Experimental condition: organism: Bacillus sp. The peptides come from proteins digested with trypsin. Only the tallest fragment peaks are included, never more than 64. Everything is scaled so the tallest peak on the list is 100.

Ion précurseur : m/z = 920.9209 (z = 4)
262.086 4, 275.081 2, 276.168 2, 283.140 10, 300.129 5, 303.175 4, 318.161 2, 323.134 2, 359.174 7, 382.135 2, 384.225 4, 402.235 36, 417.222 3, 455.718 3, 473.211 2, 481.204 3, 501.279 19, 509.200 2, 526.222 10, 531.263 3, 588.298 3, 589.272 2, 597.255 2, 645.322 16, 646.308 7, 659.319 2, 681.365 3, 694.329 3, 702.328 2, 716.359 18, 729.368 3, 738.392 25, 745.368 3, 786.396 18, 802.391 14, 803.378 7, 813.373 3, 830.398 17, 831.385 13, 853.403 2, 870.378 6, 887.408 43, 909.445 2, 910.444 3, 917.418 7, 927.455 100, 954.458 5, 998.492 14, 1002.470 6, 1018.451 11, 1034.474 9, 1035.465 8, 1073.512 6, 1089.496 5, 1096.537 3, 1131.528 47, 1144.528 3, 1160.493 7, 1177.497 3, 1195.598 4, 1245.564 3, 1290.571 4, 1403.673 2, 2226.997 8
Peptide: SSEGGVFNNAAQVWNHTFYWNC[Carbamidomethyl]LAPNAGGEPTGK
Assignment confidence: weak, 60%
Observed mass: 3679.654 Da
Marked peaks: y4+ (402.24), y6+ (588.30), y7+ (645.32), y8+ (716.36), y9+ (830.40), y10+ (927.46), y11+ (998.49), y4-H2O+ (384.23), y9-NH3+ (813.37), y10-H2O+ (909.45), y10-NH3++ (455.72), int APN (283.14), int NNA (300.13)